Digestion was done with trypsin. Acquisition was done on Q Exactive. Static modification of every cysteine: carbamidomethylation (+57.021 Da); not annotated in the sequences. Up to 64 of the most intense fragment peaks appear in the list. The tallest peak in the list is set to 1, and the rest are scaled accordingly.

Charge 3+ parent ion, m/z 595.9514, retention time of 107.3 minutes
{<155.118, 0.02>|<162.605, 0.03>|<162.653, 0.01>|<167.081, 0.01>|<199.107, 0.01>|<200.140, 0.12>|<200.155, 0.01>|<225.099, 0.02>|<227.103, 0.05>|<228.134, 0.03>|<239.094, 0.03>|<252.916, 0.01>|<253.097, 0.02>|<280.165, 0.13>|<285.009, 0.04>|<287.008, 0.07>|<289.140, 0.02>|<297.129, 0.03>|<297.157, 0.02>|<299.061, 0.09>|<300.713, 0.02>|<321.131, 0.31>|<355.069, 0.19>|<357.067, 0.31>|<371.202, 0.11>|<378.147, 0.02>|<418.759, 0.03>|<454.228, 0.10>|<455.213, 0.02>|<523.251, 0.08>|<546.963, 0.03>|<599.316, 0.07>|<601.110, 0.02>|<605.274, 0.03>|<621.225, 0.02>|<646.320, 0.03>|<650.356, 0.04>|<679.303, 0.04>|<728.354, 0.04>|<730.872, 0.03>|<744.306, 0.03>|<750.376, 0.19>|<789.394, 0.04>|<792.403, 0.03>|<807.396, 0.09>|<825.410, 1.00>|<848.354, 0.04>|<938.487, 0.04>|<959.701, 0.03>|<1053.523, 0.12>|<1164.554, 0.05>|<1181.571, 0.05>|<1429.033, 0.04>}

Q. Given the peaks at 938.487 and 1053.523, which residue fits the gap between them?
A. Peak-to-peak difference 115.036; matches aspartate (D), residue mass 115.027.

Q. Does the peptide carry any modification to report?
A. Yes, it is modified: phosphorylation on S3.

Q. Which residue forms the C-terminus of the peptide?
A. Lysine, written K.

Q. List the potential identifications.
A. NLS[Phospho]PLQDLPELDHSK (0.99)

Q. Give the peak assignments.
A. internal PE-CO (199.11) | a2 (200.14) | internal HS (225.10) | internal PE (227.10) | b2 (228.13) | b3-H3PO4 (297.16) | y3 (371.20) | internal PLQD (454.23) | internal DLPE (455.21) | y5 (599.32) | b5 (605.27) | internal PELDHS (679.30) | y6 (728.35) | y13-H3PO4²⁺ (730.87) | b7-H3PO4 (750.38) | y7-H2O (807.40) | y7 (825.41) | b7 (848.35) | y8 (938.49) | y9 (1053.52) | y10-NH3 (1164.55) | y10 (1181.57)

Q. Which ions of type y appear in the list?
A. y3, y5, y6, y7, y8, y9 and y10.

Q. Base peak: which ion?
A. What appears at m/z 825.410 is y7, namely the last 7 residues (PELDHSK), charge 1+.

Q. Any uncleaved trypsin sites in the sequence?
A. None.

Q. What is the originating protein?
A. Microtubule-associated protein 1B (LOC113076140, A0A6P6N644, Carassius auratus), residues 1062 to 1076.